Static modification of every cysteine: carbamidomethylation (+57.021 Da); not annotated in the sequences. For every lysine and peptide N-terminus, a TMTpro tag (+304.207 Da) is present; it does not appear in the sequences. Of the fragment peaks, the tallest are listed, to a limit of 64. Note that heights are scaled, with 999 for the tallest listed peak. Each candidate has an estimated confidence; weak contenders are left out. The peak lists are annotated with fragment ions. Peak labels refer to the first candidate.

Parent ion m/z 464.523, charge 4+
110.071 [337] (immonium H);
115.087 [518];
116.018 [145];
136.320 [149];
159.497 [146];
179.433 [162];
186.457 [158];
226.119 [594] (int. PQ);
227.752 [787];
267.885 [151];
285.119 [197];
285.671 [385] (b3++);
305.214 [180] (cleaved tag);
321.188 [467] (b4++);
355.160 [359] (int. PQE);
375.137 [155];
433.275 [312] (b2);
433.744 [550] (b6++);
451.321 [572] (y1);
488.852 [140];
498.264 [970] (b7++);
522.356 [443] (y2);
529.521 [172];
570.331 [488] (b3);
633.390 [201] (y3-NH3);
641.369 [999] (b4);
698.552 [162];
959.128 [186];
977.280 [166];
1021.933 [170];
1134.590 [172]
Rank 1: GAHAPQELPQAK
Match confidence: very strong
Share of listed intensity explained: 65%
Protein: Hypermethylated in cancer 2 protein (HIC2, Q96JB3)
Organism: Homo sapiens
Observed mass: 1854.063 Da
Order not fixed by the main ion series: G1-A2, P5-Q6, L8-Q10

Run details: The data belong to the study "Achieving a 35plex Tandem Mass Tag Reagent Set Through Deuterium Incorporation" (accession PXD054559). Species sampled: Homo sapiens. Sample conditions: material: cells. enzyme=trypsin. For these spectra the fragmentation method was HCD.